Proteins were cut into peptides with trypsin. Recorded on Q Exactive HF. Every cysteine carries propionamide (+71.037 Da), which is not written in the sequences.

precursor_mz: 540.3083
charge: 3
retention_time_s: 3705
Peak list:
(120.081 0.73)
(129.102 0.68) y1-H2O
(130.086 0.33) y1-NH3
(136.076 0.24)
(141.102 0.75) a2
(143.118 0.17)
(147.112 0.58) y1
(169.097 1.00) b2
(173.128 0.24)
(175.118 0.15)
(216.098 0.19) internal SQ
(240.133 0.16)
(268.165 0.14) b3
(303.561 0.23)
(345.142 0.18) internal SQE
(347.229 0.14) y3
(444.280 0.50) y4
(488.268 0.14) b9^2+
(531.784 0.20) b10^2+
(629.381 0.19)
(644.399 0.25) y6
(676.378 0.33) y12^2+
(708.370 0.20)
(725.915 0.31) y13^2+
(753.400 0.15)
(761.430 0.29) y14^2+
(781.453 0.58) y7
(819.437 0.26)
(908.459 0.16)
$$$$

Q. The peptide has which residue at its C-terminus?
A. K (lysine).

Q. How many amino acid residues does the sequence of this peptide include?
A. It has 15 residues.

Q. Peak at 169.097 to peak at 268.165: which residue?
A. The gap amounts to 99.068; the matching residue is valine (V) at residue mass 99.068.

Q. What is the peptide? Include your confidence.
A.
  PAVSQELLHSLPSLK [secure]